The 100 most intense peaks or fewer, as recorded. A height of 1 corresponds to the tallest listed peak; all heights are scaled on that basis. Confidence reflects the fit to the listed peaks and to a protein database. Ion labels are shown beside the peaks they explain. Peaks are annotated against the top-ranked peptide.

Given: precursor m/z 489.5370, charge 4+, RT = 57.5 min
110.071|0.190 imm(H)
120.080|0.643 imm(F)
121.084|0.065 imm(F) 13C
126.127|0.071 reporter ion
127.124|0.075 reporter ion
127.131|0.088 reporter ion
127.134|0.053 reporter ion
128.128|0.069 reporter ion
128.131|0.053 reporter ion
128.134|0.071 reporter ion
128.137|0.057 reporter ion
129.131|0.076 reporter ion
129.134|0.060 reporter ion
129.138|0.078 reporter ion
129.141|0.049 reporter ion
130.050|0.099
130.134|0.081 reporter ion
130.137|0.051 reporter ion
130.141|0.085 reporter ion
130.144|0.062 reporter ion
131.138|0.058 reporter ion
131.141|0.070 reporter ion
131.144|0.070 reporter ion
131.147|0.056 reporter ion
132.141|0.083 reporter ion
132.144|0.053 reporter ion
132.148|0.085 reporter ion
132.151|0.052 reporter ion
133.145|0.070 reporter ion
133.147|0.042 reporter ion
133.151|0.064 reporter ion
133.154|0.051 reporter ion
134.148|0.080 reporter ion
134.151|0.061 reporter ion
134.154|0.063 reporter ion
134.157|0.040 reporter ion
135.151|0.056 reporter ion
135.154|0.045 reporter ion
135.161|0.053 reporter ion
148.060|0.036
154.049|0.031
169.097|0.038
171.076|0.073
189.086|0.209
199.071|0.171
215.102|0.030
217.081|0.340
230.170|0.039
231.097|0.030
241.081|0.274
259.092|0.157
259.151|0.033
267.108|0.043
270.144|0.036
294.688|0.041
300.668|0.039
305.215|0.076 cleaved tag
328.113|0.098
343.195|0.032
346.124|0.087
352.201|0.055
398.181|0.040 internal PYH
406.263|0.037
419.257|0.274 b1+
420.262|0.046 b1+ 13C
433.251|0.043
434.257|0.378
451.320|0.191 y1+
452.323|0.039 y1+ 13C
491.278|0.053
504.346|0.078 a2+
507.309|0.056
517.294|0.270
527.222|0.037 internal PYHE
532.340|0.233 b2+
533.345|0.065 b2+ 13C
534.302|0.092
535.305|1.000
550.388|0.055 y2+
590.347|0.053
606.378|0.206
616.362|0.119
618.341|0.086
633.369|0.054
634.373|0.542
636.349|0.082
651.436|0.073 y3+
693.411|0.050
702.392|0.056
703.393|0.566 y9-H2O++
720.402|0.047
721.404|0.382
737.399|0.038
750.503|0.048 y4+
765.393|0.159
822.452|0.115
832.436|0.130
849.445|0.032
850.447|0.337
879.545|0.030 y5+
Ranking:
#1 [TMTpro]-NIFPYHEVTVK[TMTpro] [high]
Mods: a TMTpro tag on the N-terminus and a TMTpro tag on K11 | Formula: C80[13C]14H145N17[15N]4O23 | Calculated mass: 1954.1173 Da | Intensity explained: 44% | Bonds covered: 7 of 10 | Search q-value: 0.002

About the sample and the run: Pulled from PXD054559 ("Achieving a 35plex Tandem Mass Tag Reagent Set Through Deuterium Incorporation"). The sample is from Homo sapiens. Conditions of this sample: material: cells. Protein digestion was performed with trypsin. The data were collected using HCD fragmentation.